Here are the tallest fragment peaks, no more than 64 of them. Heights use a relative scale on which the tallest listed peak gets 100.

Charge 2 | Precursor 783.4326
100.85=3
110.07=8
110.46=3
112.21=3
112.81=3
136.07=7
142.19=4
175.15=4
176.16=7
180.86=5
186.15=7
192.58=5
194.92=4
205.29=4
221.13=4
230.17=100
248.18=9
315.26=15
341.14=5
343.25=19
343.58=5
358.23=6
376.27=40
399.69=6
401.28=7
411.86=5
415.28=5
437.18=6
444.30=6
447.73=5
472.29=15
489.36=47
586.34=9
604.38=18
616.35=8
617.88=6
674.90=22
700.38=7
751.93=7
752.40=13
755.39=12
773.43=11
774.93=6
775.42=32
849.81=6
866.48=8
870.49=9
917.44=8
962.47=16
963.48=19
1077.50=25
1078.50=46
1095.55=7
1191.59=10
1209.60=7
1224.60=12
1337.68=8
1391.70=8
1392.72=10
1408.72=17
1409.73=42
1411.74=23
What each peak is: cleaved tag = 230.17; a1 = 315.26; b1 = 343.25; y1 = 376.27; a2 = 444.30; b2 = 472.29; y2 = 489.36; b3 = 586.34; y3 = 604.38; b4 = 700.38; y5 = 866.48; b6 = 962.47; b6+i = 963.48; b7 = 1077.50
Proposed sequence: (tmt)-LENNFDDIK(tmt)
P(correct): 99%
Not ruled out: n/a
Mass error: +0.2 ppm; Source protein: Dihydropyrimidine dehydrogenase [NADP(+)] (DPYD, A0ABI7YEE6); Taxon: Felis catus; Neutral mass: 1564.851 Da

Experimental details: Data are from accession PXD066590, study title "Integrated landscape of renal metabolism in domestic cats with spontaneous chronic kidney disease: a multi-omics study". The sample was sourced from Felis catus. The peptides result from digestion with trypsin. Acquired on Orbitrap Fusion Lumos.